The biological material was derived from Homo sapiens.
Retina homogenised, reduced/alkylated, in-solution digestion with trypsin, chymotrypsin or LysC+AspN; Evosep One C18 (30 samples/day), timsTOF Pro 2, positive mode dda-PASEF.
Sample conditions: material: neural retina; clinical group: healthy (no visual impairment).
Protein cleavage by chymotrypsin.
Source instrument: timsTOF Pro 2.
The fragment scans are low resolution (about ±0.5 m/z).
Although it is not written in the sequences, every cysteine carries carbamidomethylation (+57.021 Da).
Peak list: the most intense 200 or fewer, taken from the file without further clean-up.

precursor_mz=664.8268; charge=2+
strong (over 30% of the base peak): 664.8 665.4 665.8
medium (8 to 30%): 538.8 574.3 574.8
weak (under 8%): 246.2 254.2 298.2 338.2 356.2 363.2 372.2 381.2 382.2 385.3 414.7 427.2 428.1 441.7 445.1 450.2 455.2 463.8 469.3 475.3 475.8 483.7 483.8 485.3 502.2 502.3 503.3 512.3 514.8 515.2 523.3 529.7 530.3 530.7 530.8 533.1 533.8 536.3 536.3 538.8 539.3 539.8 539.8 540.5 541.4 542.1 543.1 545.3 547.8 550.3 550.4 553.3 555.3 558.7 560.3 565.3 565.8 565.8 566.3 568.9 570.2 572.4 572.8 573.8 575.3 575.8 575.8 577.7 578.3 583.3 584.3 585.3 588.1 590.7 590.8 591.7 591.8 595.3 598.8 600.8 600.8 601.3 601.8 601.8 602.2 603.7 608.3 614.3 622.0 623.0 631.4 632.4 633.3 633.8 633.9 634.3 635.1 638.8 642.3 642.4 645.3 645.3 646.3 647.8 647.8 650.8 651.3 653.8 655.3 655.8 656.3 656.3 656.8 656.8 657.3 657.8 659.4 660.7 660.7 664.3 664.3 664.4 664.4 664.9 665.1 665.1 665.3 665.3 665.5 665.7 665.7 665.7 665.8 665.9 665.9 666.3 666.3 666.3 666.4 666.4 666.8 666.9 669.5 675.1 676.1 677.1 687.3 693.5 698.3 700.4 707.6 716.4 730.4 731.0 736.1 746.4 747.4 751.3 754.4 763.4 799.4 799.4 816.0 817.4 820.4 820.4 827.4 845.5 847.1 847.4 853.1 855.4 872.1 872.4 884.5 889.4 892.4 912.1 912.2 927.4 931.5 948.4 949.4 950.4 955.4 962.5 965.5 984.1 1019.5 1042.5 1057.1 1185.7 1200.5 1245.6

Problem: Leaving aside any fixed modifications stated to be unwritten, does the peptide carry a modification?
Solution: None to report.

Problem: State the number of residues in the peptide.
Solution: Its length is 12 residues.

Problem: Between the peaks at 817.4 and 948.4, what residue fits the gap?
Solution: gap=131.0; residue=methionine (M); residue mass=131.0

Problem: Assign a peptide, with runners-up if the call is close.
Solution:
* KGTSKEDAMKAY: high, 99%

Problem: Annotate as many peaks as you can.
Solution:
ion	m/z
b11++	574.3
b10++	538.8
precursor-H2O++	655.8
y5-H2O+	565.3
b9+	948.4
b9+ M+1	949.4
y7+	827.4
y3+	381.2
y11++	600.8
b7+	746.4
y6+	698.3
b5+	502.2
y4+	512.3
y5+	583.3
y11+	1200.5
b6+	631.4
b4-H2O+	356.2
b5-NH3+	485.3
b8+	817.4
y8+	955.4
b7+ M+1	747.4
y9+	1042.5

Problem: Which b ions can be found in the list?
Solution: b5, b6, b7, b8, b9, b10 and b11.